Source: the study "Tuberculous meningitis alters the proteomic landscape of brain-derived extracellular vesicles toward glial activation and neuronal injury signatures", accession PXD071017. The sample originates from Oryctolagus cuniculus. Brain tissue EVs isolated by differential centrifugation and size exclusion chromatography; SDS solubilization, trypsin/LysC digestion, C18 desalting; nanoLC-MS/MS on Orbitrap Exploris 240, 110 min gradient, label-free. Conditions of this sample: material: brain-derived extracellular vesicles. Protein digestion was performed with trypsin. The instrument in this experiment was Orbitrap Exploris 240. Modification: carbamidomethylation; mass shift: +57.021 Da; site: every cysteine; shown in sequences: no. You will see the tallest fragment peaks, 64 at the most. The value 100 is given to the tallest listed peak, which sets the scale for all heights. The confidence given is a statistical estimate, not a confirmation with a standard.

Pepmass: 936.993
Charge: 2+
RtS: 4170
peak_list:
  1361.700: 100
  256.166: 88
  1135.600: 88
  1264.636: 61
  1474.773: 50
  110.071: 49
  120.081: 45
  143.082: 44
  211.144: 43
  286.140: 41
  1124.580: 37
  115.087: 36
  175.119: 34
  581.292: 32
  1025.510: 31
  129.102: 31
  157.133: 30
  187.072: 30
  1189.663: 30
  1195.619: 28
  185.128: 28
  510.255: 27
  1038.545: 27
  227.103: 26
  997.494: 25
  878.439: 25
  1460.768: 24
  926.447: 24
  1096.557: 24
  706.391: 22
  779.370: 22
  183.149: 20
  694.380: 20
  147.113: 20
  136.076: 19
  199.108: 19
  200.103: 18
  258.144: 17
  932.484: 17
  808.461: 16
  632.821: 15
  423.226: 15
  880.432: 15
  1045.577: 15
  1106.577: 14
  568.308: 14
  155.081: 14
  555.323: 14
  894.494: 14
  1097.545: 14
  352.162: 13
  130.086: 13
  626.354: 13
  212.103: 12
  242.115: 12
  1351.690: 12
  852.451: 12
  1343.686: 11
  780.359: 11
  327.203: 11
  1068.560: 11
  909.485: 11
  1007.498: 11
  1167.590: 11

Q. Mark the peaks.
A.
mz,ion
175.119,y1+ +R
706.391,y6+
1038.545,y9+ +ANF
632.821,y11++ +PE
1474.773,y13+ +PL
187.072,b2+ +GE
286.140,b3+ +V
1351.690,b13+
258.144,a3+
120.081,imm(F)

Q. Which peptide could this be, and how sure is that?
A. GEVLPLPEANFPSFSLR
Conf.: confident